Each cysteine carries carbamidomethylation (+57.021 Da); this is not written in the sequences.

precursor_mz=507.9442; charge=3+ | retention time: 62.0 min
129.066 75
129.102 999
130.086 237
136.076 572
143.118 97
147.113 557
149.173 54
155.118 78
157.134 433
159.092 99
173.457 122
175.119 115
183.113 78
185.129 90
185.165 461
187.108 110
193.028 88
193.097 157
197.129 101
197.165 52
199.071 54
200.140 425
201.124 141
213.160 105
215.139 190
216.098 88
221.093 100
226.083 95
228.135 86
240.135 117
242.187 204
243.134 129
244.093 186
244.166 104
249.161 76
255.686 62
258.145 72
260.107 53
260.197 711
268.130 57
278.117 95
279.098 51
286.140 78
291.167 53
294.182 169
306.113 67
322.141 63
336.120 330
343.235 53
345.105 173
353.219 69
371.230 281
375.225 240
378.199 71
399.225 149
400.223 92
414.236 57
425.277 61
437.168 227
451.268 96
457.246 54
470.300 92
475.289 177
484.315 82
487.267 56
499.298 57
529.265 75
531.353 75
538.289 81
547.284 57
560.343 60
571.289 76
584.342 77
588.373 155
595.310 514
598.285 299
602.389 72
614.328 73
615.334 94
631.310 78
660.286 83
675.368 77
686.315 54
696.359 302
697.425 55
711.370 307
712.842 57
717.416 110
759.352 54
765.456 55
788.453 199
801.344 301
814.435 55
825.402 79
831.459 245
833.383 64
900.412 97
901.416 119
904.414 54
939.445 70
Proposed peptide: IKEIVNETGYDIK 99%
Modified residues: none
Protein match: UDP-4-keto-6-deoxy-N-acetylglucosamine 4-aminotransferase (pseC, D5RFF7)
Position in protein: 139-151
Protein's organism: Fusobacterium nucleatum
Neutral mass: 1520.811 Da
Stretches of unproven order: I1-K2
Peaks accounted for:
147.113 y1
260.197 y2
375.225 y3
538.289 y4
595.310 y5
696.359 y6
825.402 y7
939.445 y8
242.187 b2
371.230 b3
484.315 b4
697.425 b6
129.102 y1-H2O
130.086 y1-NH3
353.219 b3-H2O
343.235 a3
322.141 int TGY
336.120 int GYD
437.168 int TGYD
470.300 int KEIV
136.076 Imm-Y
Likely co-fragmented peptide: ALNELGGTLK (2+), giving b2 185.129, y5 475.289, y6 588.373, y7 717.416, y8 831.459

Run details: Organism of origin: Fusobacterium nucleatum subsp. nucleatum ATCC 23726. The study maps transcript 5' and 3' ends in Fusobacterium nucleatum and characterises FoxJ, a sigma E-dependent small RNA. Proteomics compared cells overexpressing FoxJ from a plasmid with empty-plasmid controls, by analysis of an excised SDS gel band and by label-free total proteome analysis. The sample: strain: ATCC 23726; material: cells; genome: NZ_CP028109.1. Protein cleavage by trypsin. MS instrument: Orbitrap Fusion | fragmentation: HCD.